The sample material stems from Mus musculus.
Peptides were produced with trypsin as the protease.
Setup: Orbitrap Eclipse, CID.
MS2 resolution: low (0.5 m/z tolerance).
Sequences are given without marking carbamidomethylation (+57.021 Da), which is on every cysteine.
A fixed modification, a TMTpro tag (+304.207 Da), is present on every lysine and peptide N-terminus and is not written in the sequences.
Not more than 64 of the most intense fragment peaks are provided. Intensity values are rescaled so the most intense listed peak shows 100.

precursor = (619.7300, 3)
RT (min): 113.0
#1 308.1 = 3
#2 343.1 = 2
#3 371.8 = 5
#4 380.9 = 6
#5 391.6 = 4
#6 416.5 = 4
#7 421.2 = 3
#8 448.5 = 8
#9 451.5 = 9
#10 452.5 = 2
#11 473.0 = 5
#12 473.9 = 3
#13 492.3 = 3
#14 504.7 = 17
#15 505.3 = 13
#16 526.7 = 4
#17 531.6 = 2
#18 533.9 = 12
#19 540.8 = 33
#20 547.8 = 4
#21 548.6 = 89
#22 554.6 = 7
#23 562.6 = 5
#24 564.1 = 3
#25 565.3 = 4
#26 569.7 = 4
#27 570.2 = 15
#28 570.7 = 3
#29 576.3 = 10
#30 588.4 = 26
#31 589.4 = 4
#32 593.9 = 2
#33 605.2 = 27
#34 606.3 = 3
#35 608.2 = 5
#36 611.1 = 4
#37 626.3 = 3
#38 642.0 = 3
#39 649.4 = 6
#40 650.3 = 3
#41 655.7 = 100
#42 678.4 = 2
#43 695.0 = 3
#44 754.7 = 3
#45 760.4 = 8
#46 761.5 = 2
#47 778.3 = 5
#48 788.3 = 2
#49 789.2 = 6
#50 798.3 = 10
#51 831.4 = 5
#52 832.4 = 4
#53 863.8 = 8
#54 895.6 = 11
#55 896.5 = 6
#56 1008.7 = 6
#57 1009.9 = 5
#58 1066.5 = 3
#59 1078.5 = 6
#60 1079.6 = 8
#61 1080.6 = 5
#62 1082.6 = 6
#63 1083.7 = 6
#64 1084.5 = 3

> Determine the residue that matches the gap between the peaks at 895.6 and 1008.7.
The step is 113.1; leucine or isoleucine (L/I) has residue mass 113.1 and matches it.

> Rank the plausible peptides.
GIIPPILAETPK
Certainty: 0.99
Could also be: n/a

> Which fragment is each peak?
448.5 -> b6 2+, 451.5 -> y1, 452.5 -> y1 M+1, 504.7 -> b7 2+, 540.8 -> b8 2+, 548.6 -> y2, 570.2 -> b3-H2O, 588.4 -> b3, 589.4 -> b3 M+1, 605.2 -> b9 2+, 649.4 -> y3, 650.3 -> y3 M+1, 655.7 -> b10 2+, 760.4 -> y4-H2O, 831.4 -> y5-H2O, 895.6 -> b6, 896.5 -> b6 M+1, 1008.7 -> b7, 1079.6 -> b8, 1080.6 -> b8 M+1